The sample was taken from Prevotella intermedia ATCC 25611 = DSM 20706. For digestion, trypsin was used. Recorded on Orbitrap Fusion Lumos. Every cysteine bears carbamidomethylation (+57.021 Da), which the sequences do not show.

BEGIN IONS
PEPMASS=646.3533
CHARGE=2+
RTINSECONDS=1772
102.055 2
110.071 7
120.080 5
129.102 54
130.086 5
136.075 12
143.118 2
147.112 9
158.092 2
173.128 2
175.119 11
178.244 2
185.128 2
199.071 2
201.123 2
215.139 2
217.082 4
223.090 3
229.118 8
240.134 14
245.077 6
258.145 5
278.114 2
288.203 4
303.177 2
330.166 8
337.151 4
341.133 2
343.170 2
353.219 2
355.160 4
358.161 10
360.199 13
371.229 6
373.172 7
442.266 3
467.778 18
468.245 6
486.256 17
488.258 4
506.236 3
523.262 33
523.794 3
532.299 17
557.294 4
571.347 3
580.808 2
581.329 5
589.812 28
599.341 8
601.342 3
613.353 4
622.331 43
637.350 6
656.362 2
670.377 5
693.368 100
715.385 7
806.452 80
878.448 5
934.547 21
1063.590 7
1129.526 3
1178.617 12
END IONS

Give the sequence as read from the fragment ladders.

Precursor m/z 646.3533, charge 2+, neutral mass 1290.692 Da.

y series, C-terminal residue first, counted from water plus a proton (19.018):
y1 175.119: +156.101 = R
y? 303.177: +128.058 = a gap that fits Q, or A + G (order open)
y? 360.199: +57.022 = G
y? 523.262: +163.063 = Y
y? 622.331: +99.069 = V
y? 693.368: +71.037 = A
y? 806.452: +113.084 = L/I
y? 934.547: +128.095 = K
y? 1063.590: +129.043 = E
y? 1178.617: +115.027 = maybe D
Mass difference, last y ion to MH+: 113.08 = L/I

b series, N-terminal residue first, counted from a proton (1.007):
b2 229.118: +228.111 = a gap that fits D + L/I, or E + V, or M + P (order open)
b3 358.161: +129.043 = E
b4 486.256: +128.095 = K
b5 599.341: +113.085 = L/I
b6 670.377: +71.036 = A

These steps get as far as L[115.027 Da]EKLAVYG[128.058 Da]R, leaving the gaps open. Leu and Ile weigh the same, so both are written L.

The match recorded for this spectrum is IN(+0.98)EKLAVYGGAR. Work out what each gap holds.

The gap of 115.027 is N(+0.98), calculated 115.027.
The gap of 128.058 is GA, calculated 128.059.
Calculated mass 1290.693 Da; observed 1290.692 Da.

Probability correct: 99%
Fragment annotation:
y1	175.119
y3	303.177
y4	360.199
y5	523.262
y6	622.331
y7	693.368
y8	806.452
y9	934.547
y9 2+	467.778
y10	1063.590
y10 2+	532.299
y11	1178.617
y11 2+	589.812
b2	229.118
b3	358.161
b4	486.256
b5	599.341
b6	670.377
y1-NH3	158.092
y4-NH3	343.170
y5-NH3	506.236
y11-H2O 2+	580.808
b3-NH3	341.133
b4-H2O	468.245
b5-H2O	581.329
a2	201.123
a3	330.166
a5	571.347
prec-H2O 2+	637.350
internal LA	185.128
internal N(+0.98)E-CO	217.082
internal EK-H2O	240.134
internal N(+0.98)E	245.077
internal EK	258.145
internal YGG	278.114
internal EKL-H2O	353.219
internal N(+0.98)EK-H2O	355.160
internal EKL	371.229
internal N(+0.98)EK	373.172
internal EKLA	442.266
immonium E	102.055
immonium Y	136.075